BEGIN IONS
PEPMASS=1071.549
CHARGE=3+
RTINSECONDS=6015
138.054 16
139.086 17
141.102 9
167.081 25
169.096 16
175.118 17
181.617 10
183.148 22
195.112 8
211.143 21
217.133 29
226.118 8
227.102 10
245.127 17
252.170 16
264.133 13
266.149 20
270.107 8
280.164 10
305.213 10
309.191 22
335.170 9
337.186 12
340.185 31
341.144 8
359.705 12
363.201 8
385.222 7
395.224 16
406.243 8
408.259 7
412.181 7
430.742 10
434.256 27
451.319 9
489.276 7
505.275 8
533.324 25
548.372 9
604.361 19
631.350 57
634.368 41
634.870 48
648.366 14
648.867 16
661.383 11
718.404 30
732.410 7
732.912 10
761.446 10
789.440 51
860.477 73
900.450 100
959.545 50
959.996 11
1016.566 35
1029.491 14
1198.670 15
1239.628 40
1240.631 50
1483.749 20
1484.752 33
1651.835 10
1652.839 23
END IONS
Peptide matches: {"(+304.21)-EVAGGAAVGLS(+79.97)PPAPAPFPLEPGDAATAAAR": 0.99}
Chemical formula: C134[13C]7H224N35[15N]2O46P | Explained intensity: 70% | Bond coverage: 17 of 30 | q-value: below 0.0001 | Taxon: Homo sapiens | Observed mass: 3211.625 Da
Fragment matches:
175.118,y1
489.276,y5
631.350,y7
900.450,y10
1029.491,y11
1239.628,y13
1483.749,y15
1651.835,y17
434.256,b1
533.324,b2
604.361,b3
661.383,b4
718.404,b5
789.440,b6
860.477,b7
959.545,b8
1016.566,b9
1198.670,b11-H3PO4
761.446,a6
141.102,int(PA-CO)
169.096,int(PA)
183.148,int(PL-CO)
195.112,int(PP)
211.143,int(PL)
217.133,int(PF-CO)
227.102,int(EP)
245.127,int(PF)
266.149,int(PPA)
270.107,int(PGD)
337.186,int(PAPA)
340.185,int(PLE)
341.144,int(PGDA)
363.201,int(PPAP)
412.181,int(PGDAA)
305.213,tag ion
1240.631,y13 isotope
1484.752,y15 isotope

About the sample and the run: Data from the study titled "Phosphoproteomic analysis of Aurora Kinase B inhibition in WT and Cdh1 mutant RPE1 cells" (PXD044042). Taxon: Homo sapiens. Sample conditions: strain: RPE1; material: cells; tmt mix: wild type and Cdh1 mutant, barasertib and untreated. Digested with trypsin. Spectra from Orbitrap Eclipse, fragmentation method HCD.